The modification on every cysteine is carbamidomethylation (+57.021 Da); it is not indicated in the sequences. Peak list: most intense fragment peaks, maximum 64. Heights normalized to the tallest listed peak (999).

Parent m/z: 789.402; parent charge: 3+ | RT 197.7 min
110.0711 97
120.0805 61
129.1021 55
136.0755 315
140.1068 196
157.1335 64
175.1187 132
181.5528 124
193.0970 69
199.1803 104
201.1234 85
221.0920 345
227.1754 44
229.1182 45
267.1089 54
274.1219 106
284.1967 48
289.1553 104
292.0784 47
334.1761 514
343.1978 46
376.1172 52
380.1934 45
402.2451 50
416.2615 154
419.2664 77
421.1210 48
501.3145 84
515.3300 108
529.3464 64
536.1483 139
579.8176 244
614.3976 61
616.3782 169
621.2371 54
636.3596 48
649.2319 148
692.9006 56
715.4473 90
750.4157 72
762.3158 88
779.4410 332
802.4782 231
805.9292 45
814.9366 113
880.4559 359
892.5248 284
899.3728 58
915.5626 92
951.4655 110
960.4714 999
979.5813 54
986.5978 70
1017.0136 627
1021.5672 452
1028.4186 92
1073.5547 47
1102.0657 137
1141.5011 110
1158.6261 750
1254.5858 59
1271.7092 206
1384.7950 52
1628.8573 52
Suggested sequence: YGIICMEDLIHEIYTVGK[Propionyl]R [80%] / something else [20%]
Peak identities:
110.0711 97 imm. H
120.0805 61 none
129.1021 55 none
136.0755 315 imm. Y
140.1068 196 none
157.1335 64 none
175.1187 132 y1+
181.5528 124 none
193.0970 69 a2+
199.1803 104 II-CO internal
201.1234 85 TV internal
221.0920 345 b2+
227.1754 44 II internal
229.1182 45 DL internal
267.1089 54 HE internal
274.1219 106 IC internal
284.1967 48 GII internal
289.1553 104 none
292.0784 47 CM internal
334.1761 514 b3+
343.1978 46 none
376.1172 52 MED internal
380.1934 45 IHE internal
402.2451 50 none
416.2615 154 y3+
419.2664 77 none
421.1210 48 CME internal
501.3145 84 none
515.3300 108 y4+
529.3464 64 none
536.1483 139 CMED internal
579.8176 244 y9++
614.3976 61 none
616.3782 169 y5+
621.2371 54 none
636.3596 48 y10++
649.2319 148 none
692.9006 56 y11++
715.4473 90 none
750.4157 72 y12++
762.3158 88 none
779.4410 332 y6+
802.4782 231 none
805.9292 45 y13-H2O++
814.9366 113 y13++
880.4559 359 y14++
892.5248 284 y7+
899.3728 58 none
915.5626 92 none
951.4655 110 y15-H2O++
960.4714 999 y15++
979.5813 54 none
986.5978 70 none
1017.0136 627 y16++
1021.5672 452 y8+
1028.4186 92 none
1073.5547 47 y17++
1102.0657 137 y18++
1141.5011 110 none
1158.6261 750 y9+
1254.5858 59 none
1271.7092 206 y10+
1384.7950 52 y11+
1628.8573 52 y13+

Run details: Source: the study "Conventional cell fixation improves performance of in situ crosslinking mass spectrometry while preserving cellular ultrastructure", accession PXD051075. Organisms in this study: Escherichia coli and Homo sapiens. Sample conditions: strain: A549; material: cells; treatment: 4% formaldehyde fixation; dose: 1 mM labeling reagent; time: 30 min labeling; medium: Ham's F-12K with 10% FBS. Protease for the digest: trypsin. Run on Orbitrap Eclipse, fragmented with HCD.